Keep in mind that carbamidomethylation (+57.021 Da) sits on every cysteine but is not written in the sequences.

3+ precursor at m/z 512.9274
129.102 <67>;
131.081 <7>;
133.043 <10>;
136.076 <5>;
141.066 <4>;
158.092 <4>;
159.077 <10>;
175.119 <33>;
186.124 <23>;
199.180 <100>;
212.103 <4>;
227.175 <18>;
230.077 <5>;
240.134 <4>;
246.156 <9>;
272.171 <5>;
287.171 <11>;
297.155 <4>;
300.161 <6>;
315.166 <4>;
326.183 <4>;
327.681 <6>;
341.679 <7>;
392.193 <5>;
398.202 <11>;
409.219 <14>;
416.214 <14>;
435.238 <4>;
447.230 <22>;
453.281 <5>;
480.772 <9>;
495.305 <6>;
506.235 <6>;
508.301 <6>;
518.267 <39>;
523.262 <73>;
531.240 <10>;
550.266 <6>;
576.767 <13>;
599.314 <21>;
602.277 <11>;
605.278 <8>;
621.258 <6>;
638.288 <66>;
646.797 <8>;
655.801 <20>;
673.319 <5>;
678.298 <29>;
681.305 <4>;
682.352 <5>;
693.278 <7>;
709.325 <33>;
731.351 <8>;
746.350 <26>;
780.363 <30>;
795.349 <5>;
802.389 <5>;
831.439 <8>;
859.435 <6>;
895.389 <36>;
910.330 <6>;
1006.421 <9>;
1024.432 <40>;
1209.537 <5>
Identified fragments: 131.08 = TG-CO internal; 136.08 = Imm-Y; 141.07 = TG-H2O internal; 158.09 = y(1)-NH3; 159.08 = TG internal; 175.12 = y(1); 186.12 = GK internal; 199.18 = a(2); 227.18 = b(2); 230.08 = N[Deamidated]N internal; 246.16 = y(2); 287.17 = TGK internal; 297.16 = GKE-H2O internal; 315.17 = GKE internal; 392.19 = y(3)-NH3; 409.22 = y(3); 416.21 = TGKE internal; 506.24 = y(4)-NH3; 523.26 = y(4); 576.77 = y(10)++; 605.28 = y(11)++; 621.26 = y(5)-NH3; 638.29 = y(5); 646.80 = y(12)-H2O++; 655.80 = y(12)++; 673.32 = b(13)-NH3++; 709.33 = y(6); 780.36 = y(7); 895.39 = y(8); 1006.42 = y(9)-H2O; 1024.43 = y(9); 1209.54 = y(11)
Best hit: LITGKEDAAN[Deamidated]NYAR
How sure: 98%
PTMs: deamidation on N10
Formula: C65H105N19O24
Calculated mass: 1535.7580 Da
Share of listed intensity explained: 63%
Bonds covered: 12 of 13
Neutral mass: 1535.760 Da

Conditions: Species: Homo sapiens. The sample: clinical group: histologically normal; time: adult; material: gallbladder; extract: basic reversed-phase peptide fractionation; method: basic reversed-phase fractionation, LTQ Orbitrap Elite; fraction: 24. Spectra were acquired by HCD fragmentation.